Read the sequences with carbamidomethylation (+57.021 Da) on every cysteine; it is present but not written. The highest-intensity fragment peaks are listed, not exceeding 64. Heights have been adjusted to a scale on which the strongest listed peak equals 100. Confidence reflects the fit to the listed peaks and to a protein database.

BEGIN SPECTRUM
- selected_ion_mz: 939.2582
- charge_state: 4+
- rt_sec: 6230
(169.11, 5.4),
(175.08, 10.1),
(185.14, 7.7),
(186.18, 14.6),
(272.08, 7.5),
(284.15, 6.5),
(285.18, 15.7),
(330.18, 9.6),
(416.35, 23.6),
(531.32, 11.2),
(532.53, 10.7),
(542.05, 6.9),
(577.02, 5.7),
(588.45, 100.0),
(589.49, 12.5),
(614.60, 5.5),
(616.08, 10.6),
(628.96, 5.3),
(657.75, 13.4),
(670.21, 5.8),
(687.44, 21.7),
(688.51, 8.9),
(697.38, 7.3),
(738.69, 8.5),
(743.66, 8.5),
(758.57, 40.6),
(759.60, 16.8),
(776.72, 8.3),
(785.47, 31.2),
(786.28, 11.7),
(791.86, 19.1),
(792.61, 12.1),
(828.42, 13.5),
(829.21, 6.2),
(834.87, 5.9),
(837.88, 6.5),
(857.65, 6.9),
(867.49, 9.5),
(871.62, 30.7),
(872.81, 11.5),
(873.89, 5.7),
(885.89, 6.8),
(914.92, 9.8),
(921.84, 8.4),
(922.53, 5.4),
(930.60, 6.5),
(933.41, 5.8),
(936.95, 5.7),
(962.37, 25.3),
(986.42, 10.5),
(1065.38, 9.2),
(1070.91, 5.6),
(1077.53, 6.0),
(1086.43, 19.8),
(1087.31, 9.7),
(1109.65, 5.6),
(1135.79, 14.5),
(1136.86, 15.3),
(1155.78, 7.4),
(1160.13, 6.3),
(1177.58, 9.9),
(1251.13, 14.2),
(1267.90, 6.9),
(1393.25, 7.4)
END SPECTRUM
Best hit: AAEISAILKEQIKNFGQEAEVTEVGQVLAVGDGIAR
P(correct): 99%
PTMs: none
Chemical formula: C164H273N45O55
Calculated mass: 3752.9949 Da
Intensity explained: 53%
Bonds covered: 14 of 35
Protein match: ATP synthase subunit alpha (atpA, A9W2R3)
Protein's organism: Methylorubrum extorquens
Neutral mass: 3753.004 Da
Annotation: {"y1": 175.08, "y4": 416.35, "y5": 531.32, "y6": 588.45, "y6 iso1": 589.49, "b18+++": 657.75, "y7": 687.44, "y7 iso1": 688.51, "y8": 758.57, "y8 iso1": 759.60, "b22-H2O+++ or b22-NH3+++": 785.47, "b24+++ or y25+++": 867.49, "y9": 871.62, "y9 iso1": 872.81, "b17++": 921.84, "b18++": 986.42, "b20++": 1086.43, "b21++": 1135.79, "y12": 1155.78, "b23++": 1251.13, "b12": 1267.90}

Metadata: Material from Methylorubrum extorquens PA1 was analysed. Recorded for this sample: strain: PA1; material: bacterial cells. Proteolytic enzyme: trypsin. Peptides were fragmented with HCD and the spectra were recorded on Orbitrap Fusion. Fragment masses are of low resolution, good to about 0.5 m/z.